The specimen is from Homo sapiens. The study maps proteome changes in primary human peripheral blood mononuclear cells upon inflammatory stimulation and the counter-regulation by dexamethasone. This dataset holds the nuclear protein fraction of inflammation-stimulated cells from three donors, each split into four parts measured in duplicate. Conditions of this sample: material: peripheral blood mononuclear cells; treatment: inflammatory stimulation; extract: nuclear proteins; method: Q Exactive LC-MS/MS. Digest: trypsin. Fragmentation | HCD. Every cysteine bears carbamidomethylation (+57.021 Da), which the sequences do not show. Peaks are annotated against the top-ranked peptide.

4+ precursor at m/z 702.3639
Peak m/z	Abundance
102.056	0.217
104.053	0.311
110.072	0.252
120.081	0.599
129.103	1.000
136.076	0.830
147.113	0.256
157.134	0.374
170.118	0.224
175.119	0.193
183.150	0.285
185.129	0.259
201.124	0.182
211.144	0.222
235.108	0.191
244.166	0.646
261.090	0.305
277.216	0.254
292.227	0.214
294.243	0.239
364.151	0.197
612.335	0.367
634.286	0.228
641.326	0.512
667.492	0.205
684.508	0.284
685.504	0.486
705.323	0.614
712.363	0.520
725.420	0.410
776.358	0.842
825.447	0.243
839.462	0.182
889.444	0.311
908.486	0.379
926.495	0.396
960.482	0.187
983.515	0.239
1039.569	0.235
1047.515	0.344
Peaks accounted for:
| m/z | ion |
|---|---|
| 102.056 | Imm-E |
| 104.053 | Imm-M |
| 129.103 | y1-H2O+ |
| 136.076 | Imm-Y |
| 147.113 | y1+ |
| 157.134 | internal-AI-CO |
| 183.150 | internal-PL-CO |
| 185.129 | internal-AI |
| 201.124 | internal-SL |
| 211.144 | internal-PL |
| 235.108 | internal-YA |
| 244.166 | y2+ |
| 261.090 | internal-ME |
| 364.151 | internal-EYA |
| 612.335 | b6+ |
| 634.286 | y5+ |
| 641.326 | b13-H2O++ |
| 705.323 | y6+ |
| 712.363 | y7-CH4SO+ |
| 725.420 | b7+ |
| 776.358 | y7+ |
| 825.447 | y8-CH4SO+ |
| 839.462 | b9+ |
| 889.444 | y8+ |
| 908.486 | b10-H2O+ |
| 926.495 | b10+ |
| 960.482 | y9+ |
| 983.515 | y10-CH4SO+ |
| 1039.569 | b11+ |
| 1047.515 | y10+ |
Candidates, best first: {"SGEKPLLGGSLMEYAILSAIAAM[Oxidation]NEPK": 0.99}
Formula: C123H204N30O40S2
Theoretical neutral mass: 2805.4293 Da
Explained intensity: 79%
Bonds covered: 13 of 26